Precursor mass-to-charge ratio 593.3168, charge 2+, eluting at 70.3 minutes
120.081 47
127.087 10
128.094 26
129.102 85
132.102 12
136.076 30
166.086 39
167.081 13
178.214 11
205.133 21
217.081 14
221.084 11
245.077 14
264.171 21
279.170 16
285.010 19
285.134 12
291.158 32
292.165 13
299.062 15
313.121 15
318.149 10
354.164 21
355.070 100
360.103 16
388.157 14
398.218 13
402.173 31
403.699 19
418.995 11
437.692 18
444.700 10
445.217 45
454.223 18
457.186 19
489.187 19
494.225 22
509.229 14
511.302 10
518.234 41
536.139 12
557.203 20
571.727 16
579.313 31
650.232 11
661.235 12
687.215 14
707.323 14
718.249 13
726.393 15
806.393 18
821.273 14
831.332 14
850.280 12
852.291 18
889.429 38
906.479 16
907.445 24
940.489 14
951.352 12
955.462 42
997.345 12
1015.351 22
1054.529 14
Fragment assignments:
| m/z | ion |
|---|---|
| 120.081 | Imm-F |
| 132.102 | y1 |
| 285.134 | b2 |
| 398.218 | b3 |
| 511.302 | b4 |
| 955.462 | b9 |
| 1054.529 | b10 |
Proposed peptide: FHILSGQGDVL
Reliability: 0.90
Formula: C54H84N14O16
Monoisotopic mass: 1184.6190 Da
Precursor mass error: +0.1 ppm
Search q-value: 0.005
Protein: Nucleolar complex protein 3 homolog (NOC3L, Q8WTT2)
Position in protein: 563-573
Order not fixed by the main ion series: F1-H2, S5-D9

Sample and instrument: organism=Homo sapiens. Experimental condition: extract: HLA-I bound peptides (immunoprecipitation). No protease was used to prepare these peptides. Fragmentation: HCD; instrument: Orbitrap Fusion Lumos.